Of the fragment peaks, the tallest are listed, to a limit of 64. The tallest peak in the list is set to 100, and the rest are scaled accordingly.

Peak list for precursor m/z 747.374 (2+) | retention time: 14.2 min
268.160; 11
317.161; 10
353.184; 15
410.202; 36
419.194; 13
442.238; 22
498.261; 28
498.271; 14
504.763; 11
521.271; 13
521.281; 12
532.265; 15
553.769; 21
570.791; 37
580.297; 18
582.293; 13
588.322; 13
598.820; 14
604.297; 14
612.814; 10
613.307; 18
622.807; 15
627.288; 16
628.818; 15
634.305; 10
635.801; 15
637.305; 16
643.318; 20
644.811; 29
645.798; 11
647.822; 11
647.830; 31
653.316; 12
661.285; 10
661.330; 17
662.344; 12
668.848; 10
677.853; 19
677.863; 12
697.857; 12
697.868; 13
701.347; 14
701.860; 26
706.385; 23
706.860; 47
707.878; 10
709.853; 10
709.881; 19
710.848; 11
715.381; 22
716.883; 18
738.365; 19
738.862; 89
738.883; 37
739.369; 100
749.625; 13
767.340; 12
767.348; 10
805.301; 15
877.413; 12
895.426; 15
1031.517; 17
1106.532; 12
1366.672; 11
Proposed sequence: QALGGATKDMGKM[Oxidation]LG
P(correct): 0.75
Alternatives: QALGGATKDM[Oxidation]GKMLG (prob. 0.20)
Observed mass: 1492.733 Da
Peaks accounted for for the leading candidate:
ion	m/z
internal MGK	317.16
b4-NH3+	353.18
b5-NH3+	410.20
b6+	498.27
y5+	521.27
y11-H2O++	553.77
b12-H2O++	570.79
b7-NH3+	582.29
b13-NH3++	644.81
y13++	647.83
b13++	653.32
b14-NH3++	701.35
b14++	709.85
prec-H2O++	738.37
prec-NH3++	738.86
prec-NH3++ iso1	739.37
y7+	767.34
y8-H2O+	877.41
y8+	895.43
y11-H2O+	1106.53

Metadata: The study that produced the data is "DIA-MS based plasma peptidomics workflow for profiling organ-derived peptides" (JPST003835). The analysed material came from Mus musculus. The sample: material: cerebellum; extract: endogenous peptide extract. Was there a digestion step? No, the peptides were measured without protease treatment. Mass spectrometer used: timsTOF HT.